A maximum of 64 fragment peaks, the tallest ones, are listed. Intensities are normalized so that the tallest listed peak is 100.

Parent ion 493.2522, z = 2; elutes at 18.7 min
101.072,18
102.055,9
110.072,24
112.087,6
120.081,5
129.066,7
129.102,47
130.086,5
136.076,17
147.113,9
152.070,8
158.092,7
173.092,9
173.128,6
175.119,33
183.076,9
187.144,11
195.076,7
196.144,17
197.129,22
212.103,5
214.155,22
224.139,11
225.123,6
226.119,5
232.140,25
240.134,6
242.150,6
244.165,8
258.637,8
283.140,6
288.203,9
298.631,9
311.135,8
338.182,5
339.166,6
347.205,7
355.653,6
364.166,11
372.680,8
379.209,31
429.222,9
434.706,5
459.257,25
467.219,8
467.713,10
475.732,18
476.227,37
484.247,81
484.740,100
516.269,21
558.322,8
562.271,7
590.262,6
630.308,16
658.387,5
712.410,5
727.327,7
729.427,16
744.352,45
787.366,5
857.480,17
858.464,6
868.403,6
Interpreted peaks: 175.119 = y1+ +R; 232.140 = y2+ +G; 379.209 = y3+ +F; 516.269 = y4+ +H; 258.637 = y4++; 630.308 = y5+ +N; 744.352 = y6+ +N; 372.680 = y6++; 429.222 = y7++ +L; 242.150 = b2+ +QL; 158.092 = y1-NH3+; 727.327 = y6-NH3+; 364.166 = y6-NH3++; 224.139 = b2-H2O+; 225.123 = b2-NH3+; 338.182 = b3-H2O+; 339.166 = b3-NH3+; 590.262 = b5-NH3+; 101.072 = a1+; 214.155 = a2+; 484.247 = precursor-H2O++; 484.740 = precursor-NH3++; 110.072 = Imm-H; 112.087 = Imm-R-NH3; 120.081 = Imm-F
Candidate peptides:
#1 QLNNHFGR [0.99]
Mods: none | Precursor mass error: +0.9 ppm | Protein match: E3 ubiquitin-protein ligase UBR5 (UBR5, O95071) | Residues whose order the peaks leave open: none

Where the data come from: The sample is from Homo sapiens. Experimental condition: strain: HEK293T; medium: DMEM with 10% fetal calf serum and 2 mM glutamine; method: Q Exactive, HCD, label-free. Cleaved with trypsin. Fragmentation | HCD.